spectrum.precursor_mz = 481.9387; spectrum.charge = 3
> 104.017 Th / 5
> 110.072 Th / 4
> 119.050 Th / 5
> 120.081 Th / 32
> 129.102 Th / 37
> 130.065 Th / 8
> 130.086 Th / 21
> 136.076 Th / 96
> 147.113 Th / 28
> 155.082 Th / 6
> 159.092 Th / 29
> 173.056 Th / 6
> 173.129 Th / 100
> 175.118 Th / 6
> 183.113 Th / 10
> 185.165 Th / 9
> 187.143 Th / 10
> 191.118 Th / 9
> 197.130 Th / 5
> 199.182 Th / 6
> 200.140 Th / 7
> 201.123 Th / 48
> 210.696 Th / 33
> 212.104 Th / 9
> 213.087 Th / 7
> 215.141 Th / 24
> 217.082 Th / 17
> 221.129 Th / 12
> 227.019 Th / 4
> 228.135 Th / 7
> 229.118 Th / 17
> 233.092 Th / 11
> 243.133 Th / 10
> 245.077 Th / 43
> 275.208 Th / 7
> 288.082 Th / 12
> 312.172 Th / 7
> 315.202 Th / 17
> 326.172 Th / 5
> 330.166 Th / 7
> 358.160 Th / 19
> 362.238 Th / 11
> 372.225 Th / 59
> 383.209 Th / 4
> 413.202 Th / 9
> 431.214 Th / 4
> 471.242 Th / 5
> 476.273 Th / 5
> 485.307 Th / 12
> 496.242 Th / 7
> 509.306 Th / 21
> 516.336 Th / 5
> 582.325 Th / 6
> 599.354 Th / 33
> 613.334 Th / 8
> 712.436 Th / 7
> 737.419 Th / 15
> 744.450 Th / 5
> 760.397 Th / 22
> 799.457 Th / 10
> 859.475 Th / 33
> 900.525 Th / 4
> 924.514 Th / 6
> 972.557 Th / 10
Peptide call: SIETLTSINIGPAK 0.99
Modified residues: none | Formula: C63H110N16O22 | Calculated monoisotopic mass: 1442.7981 Da | Error: -2.6 ppm | Share of listed intensity explained: 41% | Bond coverage: 11 of 13 | Organism: Bacillus subtilis
Fragment ions: 147.113 -> y1 | 315.202 -> y3 | 372.225 -> y4 | 485.307 -> y5 | 599.354 -> y6 | 712.436 -> y7 | 799.457 -> y8 | 900.525 -> y9 | 201.123 -> b2 | 330.166 -> b3 | 431.214 -> b4 | 129.102 -> y1-H2O | 130.086 -> y1-NH3 | 200.140 -> y2-H2O | 582.325 -> y6-NH3 | 613.334 -> y12-H2O^2 | 183.113 -> b2-H2O | 413.202 -> b4-H2O | 173.129 -> a2 | 476.273 -> p-NH3^3

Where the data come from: Species of origin: Bacillus subtilis subsp. subtilis str. 168. Recorded for this sample: strain: 168. Proteins were cut into peptides with trypsin. Measured on Q Exactive.